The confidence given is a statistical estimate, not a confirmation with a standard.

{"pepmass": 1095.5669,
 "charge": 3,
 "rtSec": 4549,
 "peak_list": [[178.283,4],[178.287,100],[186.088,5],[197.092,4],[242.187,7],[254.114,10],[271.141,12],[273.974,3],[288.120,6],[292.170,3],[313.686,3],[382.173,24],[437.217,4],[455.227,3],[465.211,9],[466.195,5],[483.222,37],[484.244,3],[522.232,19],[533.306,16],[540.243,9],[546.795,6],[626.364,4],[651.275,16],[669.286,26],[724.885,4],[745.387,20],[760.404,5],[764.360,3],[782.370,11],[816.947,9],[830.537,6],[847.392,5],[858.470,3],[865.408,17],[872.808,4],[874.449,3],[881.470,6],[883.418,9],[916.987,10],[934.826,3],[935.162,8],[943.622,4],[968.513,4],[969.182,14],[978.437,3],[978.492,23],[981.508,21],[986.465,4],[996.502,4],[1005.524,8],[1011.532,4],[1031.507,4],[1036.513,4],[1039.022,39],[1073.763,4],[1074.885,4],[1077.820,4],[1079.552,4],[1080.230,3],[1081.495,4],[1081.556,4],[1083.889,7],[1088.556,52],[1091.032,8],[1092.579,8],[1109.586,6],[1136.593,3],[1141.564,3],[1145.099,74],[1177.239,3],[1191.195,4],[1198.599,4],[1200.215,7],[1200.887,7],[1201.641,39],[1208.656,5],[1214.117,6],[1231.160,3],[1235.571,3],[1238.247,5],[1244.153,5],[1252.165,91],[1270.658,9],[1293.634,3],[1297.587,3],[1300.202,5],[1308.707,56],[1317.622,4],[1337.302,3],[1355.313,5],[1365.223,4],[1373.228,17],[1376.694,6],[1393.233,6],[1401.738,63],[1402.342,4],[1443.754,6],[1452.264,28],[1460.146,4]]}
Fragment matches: y5 = 533.306 | y7 = 745.387 | y8 = 858.470 | y10 = 1092.579 | y10^2 = 546.795 | y13^2 = 724.885 | y14^2 = 760.404 | y15^2 = 816.947 | y16^2 = 881.470 | y17^2 = 916.987 | y18^2 = 981.508 | y19^2 = 1039.022 | y20^2 = 1088.556 | y21^2 = 1145.099 | y22^2 = 1201.641 | y23^2 = 1252.165 | y24^2 = 1308.707 | y25^2 = 1373.228 | y26^2 = 1401.738 | y27^2 = 1452.264 | b2 = 197.092 | b3 = 254.114 | b4 = 382.173 | b5 = 483.222 | b6 = 540.243 | b7 = 669.286 | b8 = 782.370 | b9 = 883.418 | b10 = 996.502 | b11 = 1109.586 | b12 = 1208.656 | b23^2 = 1214.117 | b24^2 = 1270.658 | b26^2 = 1376.694 | y20-H2O^2 = 1079.552 | y24-NH3^2 = 1300.202 | y26-NH3^2 = 1393.233 | y27-NH3^2 = 1443.754 | b5-H2O = 465.211 | b5-NH3 = 466.195 | b6-H2O = 522.232 | b7-H2O = 651.275 | b8-H2O = 764.360 | b9-H2O = 865.408 | b10-H2O = 978.492 | a5 = 455.227 | a10 = 968.513 | internal-GQ = 186.088 | internal-TGE = 288.120 | internal-PDLSA = 484.244
Candidate: VN[Ammonia-loss]GQTGELTLLVDEAELAAREPHIPDLSASR (50%) / VNGQ[Ammonia-loss]TGELTLLVDEAELAAREPHIPDLSASR (20%) / anything else (30%)
Localization is not certain.

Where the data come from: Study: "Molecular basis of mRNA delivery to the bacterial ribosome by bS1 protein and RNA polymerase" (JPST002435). The specimen is from Escherichia coli. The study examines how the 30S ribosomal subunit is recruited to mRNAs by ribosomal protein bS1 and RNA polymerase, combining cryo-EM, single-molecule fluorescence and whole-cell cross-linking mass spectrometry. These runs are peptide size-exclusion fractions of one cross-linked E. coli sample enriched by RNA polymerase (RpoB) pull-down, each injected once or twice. Experimental condition: fraction: peptide SEC fraction 5. Proteolysis: trypsin. The instrument in this experiment was Orbitrap Fusion Lumos; ions were fragmented by HCD.